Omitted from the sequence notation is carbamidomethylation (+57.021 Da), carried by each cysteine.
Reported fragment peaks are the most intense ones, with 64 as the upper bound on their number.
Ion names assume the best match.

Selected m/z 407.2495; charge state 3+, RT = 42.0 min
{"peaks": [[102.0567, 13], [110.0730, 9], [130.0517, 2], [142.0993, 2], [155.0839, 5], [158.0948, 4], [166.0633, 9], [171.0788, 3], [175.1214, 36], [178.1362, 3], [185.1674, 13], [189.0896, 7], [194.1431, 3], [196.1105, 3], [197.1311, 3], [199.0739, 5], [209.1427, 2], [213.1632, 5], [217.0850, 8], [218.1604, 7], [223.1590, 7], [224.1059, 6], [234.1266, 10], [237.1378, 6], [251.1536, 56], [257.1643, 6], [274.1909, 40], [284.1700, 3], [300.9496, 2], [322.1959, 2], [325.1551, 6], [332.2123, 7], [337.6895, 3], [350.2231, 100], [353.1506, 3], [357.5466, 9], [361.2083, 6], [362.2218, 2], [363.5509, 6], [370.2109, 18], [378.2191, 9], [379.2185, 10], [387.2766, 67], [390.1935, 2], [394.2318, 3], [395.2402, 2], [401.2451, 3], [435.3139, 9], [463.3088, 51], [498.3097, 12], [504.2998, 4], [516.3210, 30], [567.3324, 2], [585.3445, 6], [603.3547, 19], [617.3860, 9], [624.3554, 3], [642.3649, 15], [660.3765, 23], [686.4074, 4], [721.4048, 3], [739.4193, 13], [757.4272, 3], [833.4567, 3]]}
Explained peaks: 102.0567 is imm. E | 110.0730 is imm. H | 155.0839 is int. PG | 158.0948 is y1-NH3 | 175.1214 is y1 | 185.1674 is int. VI-CO | 189.0896 is int. SE-CO | 194.1431 is y3++ | 199.0739 is int. SE-H2O | 209.1427 is int. HV-CO | 213.1632 is int. VI | 217.0850 is int. SE | 223.1590 is a2 | 237.1378 is int. HV | 251.1536 is b2 | 257.1643 is y2-NH3 | 274.1909 is y2 | 332.2123 is b3-H2O | 350.2231 is b3 | 370.2109 is y7-H2O++ | 379.2185 is y7++ | 387.2766 is y3 | 401.2451 is prec-H2O+++ | 435.3139 is a4 | 463.3088 is b4 | 498.3097 is y4-H2O | 516.3210 is y4 | 585.3445 is y5-H2O | 603.3547 is y5 | 617.3860 is b6 | 642.3649 is y6-H2O | 660.3765 is y6 | 686.4074 is b7-H2O | 739.4193 is y7-H2O | 757.4272 is y7 | 833.4567 is b8
Sequences that fit: {"LHVIPGSELVR": "almost certain"}
PTMs: none
Theoretical neutral mass: 1218.7085 Da
Mass error: +14.9 ppm
Cleavages seen: 9 of 10
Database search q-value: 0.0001
Protein match: Arginine deiminase (arcA, A0AAW8RAT9)
Neutral mass: 1218.727 Da

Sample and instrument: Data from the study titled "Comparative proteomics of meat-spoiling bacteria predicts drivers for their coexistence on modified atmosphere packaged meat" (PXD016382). Sample details: material: bacterial cells; medium: meat simulation medium; time: exponential growth phase. Protease used: trypsin. MS instrument: Q Exactive HF-X | fragmentation: HCD.